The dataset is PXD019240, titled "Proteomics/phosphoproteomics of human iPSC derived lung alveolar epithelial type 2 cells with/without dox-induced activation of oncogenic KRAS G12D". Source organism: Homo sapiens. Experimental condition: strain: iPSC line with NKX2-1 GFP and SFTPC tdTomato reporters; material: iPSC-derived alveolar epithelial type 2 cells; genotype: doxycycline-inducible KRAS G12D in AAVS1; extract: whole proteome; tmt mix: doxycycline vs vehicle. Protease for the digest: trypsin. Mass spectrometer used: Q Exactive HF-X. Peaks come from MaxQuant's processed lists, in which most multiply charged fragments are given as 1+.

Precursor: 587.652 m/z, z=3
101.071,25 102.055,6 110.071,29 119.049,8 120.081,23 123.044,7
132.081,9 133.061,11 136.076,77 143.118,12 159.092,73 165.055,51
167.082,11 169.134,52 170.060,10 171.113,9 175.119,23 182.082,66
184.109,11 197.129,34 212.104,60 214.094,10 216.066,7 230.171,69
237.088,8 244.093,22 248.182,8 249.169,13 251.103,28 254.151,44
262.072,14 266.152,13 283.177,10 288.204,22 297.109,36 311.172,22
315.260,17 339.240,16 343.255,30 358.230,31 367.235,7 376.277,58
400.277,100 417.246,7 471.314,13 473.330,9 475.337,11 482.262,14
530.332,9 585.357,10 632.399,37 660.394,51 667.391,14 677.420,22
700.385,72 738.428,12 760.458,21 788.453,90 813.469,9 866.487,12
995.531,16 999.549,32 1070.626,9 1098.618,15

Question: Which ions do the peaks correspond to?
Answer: {"imm Q": 101.071, "imm Y": 136.076, "y1": 182.082, "intact tag": 230.171, "internal-PVG": 254.151, "y2": 297.109, "internal-PNV": 311.172, "a1": 315.260, "b1": 343.255, "internal-PVGI": 367.235, "b2": 400.277, "internal-PVGID": 482.262, "a4": 632.399, "b4": 660.394, "a5": 760.458, "b5": 788.453, "b7": 999.549, "a8": 1070.626, "b8": 1098.618}

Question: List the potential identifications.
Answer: {"[+229.1629]-IGPYQPNVPVGIDY": "firm"}